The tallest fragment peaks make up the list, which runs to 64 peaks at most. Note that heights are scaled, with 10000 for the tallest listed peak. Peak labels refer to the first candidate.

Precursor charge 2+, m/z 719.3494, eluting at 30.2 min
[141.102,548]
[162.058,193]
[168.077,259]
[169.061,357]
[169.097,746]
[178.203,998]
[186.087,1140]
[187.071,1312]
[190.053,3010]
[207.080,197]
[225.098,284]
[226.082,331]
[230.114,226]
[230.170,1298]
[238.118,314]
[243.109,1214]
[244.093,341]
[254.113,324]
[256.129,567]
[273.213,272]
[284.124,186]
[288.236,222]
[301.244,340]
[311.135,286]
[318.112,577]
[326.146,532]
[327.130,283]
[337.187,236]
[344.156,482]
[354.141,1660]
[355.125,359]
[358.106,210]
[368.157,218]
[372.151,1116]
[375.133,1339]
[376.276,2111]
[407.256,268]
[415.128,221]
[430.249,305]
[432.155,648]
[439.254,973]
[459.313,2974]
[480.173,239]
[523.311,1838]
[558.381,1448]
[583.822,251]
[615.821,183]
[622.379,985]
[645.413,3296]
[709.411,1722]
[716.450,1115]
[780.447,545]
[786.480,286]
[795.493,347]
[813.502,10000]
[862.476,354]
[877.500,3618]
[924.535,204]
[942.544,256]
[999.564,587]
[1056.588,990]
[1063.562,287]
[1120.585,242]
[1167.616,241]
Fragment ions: 162.058 (a1); 190.053 (b1); 226.082 (int(GGE-H2O)); 230.170 (whole tag); 238.118 (int(PAS-H2O)); 243.109 (int(QGG)); 244.093 (int(GGE)); 254.113 (b2-CH4SO); 256.129 (int(PAS)); 284.124 (int(GEP)); 311.135 (b3-CH4SO); 318.112 (b2); 358.106 (b3-NH3); 368.157 (b4-CH4SO); 372.151 (int(QGGE)); 375.133 (b3); 376.276 (y1); 407.256 (y6-CH4SO++); 415.128 (b4-NH3); 430.249 (y6-H2O++); 432.155 (b4); 439.254 (y6++); 459.313 (y2-CH4SO); 523.311 (y2); 558.381 (y3-CH4SO); 615.821 (y10-H2O++); 622.379 (y3); 645.413 (y4-CH4SO); 709.411 (y4); 716.450 (y5-CH4SO); 780.447 (y5); 813.502 (y6-CH4SO); 877.500 (y6); 942.544 (y7-CH4SO); 999.564 (y8-CH4SO); 1056.588 (y9-CH4SO); 1063.562 (y8); 1120.585 (y9)
Peptide candidates:
1. (+42.01)-M(+15.99)QGGEPASVM(+15.99)K(+229.16)	99%
Modified residues: acetylation on the N-terminus, oxidation on M1, oxidation on M10 and a TMT 6/10/11-plex tag on K11; Mass error: +0.0 ppm; Protein match: Oxysterol-binding protein-related protein 11 (Osbpl11, Q8CI95); Location: 1-11; Measured neutral mass: 1436.684 Da; Residues whose order the peaks leave open: none

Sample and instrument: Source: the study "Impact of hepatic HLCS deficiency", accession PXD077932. Species: Mus musculus. The sample: run type: fraction series; material: liver; genotype: Hlcs floxed; time: 24 h fasted; tmt mix: eGFP-injected control and iCre-injected Hlcs liver knockout; fraction: 13. Peptides were produced with trypsin as the protease. Precursors were fragmented using HCD; instrument: Orbitrap Fusion Lumos.